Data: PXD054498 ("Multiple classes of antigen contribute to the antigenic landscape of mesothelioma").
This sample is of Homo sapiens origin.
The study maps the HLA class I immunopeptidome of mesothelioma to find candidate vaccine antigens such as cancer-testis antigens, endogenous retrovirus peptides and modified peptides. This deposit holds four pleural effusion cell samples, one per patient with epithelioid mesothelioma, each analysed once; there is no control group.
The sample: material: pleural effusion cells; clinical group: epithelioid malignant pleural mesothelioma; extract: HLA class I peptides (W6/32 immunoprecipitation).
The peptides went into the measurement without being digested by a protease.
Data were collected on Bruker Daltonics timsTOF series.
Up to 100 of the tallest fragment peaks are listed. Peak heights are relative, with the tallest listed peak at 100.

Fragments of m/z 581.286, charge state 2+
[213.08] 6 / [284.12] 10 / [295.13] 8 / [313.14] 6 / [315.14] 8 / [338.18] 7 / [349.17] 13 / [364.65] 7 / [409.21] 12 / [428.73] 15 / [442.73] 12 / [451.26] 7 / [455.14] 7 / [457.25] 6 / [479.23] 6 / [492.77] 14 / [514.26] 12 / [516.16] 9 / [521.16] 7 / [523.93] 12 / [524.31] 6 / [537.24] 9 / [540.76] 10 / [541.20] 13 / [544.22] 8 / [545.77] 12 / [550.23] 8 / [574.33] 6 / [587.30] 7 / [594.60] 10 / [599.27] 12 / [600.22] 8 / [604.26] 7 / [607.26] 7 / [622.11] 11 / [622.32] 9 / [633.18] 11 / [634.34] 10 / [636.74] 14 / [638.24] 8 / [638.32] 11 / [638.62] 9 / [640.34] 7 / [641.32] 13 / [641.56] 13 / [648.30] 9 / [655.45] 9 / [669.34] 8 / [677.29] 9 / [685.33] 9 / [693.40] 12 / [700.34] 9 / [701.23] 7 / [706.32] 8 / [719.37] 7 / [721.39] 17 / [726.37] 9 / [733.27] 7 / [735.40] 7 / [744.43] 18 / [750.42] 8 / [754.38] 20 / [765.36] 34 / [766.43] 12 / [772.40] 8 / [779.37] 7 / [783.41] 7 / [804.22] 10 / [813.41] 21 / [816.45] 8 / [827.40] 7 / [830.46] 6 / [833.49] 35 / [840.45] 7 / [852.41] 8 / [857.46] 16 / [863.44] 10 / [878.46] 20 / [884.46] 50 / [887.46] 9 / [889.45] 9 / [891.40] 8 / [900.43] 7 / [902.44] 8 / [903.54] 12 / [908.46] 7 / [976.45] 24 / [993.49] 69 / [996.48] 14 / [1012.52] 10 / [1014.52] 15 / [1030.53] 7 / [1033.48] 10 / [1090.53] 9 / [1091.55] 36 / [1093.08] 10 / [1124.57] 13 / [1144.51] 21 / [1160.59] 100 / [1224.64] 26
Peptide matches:
- APDLSRMLQM (high)
Mods: none
Elemental formula: C48H84N14O15S2
Matched intensity: 22%
Bond coverage: 7 of 9
From protein: E3 ubiquitin-protein ligase TRIM34 (TRIM34, Q9BYJ4)
Observed mass: 1160.557 Da
Residues whose order the peaks leave open: S5-R6, M7-L8
Labelled peaks: y6 (765.36) | y7 (878.46) | y8 (993.49) | y9 (1090.53) | y9++ (545.77) | b3 (284.12) | b6 (640.34) | b8 (884.46) | b8++ (442.73) | b9 (1012.52) | y8-NH3 (976.45) | y9-NH3++ (537.24) | b6-H2O (622.32) | int PDLSRM (700.34)